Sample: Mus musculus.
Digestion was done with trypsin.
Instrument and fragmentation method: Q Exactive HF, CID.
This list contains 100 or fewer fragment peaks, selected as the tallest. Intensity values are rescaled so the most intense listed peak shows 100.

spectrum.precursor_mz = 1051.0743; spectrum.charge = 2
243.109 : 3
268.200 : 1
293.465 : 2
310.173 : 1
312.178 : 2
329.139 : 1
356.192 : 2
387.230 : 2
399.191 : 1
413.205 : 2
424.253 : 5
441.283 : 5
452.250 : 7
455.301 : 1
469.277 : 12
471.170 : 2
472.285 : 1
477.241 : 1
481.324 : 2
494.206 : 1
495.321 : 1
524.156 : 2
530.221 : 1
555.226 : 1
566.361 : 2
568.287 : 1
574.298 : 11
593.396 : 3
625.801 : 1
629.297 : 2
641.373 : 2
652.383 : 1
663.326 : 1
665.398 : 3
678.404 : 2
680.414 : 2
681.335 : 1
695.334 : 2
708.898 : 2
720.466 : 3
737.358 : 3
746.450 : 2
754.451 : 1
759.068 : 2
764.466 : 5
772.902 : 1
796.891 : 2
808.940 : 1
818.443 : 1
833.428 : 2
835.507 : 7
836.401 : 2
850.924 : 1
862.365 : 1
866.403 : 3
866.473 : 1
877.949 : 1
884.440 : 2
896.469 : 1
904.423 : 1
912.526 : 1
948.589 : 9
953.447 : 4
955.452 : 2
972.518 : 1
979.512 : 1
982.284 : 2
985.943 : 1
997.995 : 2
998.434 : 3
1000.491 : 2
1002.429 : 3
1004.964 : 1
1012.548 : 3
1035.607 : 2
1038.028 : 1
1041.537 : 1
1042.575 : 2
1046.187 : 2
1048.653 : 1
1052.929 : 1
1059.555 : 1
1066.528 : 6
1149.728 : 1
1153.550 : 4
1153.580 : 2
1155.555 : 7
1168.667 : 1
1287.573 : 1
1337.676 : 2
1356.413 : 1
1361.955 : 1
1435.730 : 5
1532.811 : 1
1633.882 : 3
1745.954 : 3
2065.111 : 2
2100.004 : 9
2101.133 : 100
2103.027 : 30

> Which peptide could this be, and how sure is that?
1) LGGQLPVVAISLSEYPSSGAR	99%

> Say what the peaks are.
{"477.241": "y5", "574.298": "y6", "737.358": "y7", "866.403": "y8", "953.447": "y9", "1066.528": "y10", "1153.550": "y11", "1337.676": "y13", "1745.954": "y17", "356.192": "b4", "469.277": "b5", "665.398": "b7", "764.466": "b8", "835.507": "b9", "948.589": "b10", "1035.607": "b11", "452.250": "b5-NH3", "746.450": "b8-H2O", "441.283": "a5", "2101.133": "parent", "243.109": "GGQ internal"}

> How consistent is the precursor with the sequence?
The theoretical m/z is 1051.0680, which gives an error of +6.0 ppm.

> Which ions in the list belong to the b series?
b4, b5, b7, b8, b9, b10 and b11.

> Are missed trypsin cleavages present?
No, none.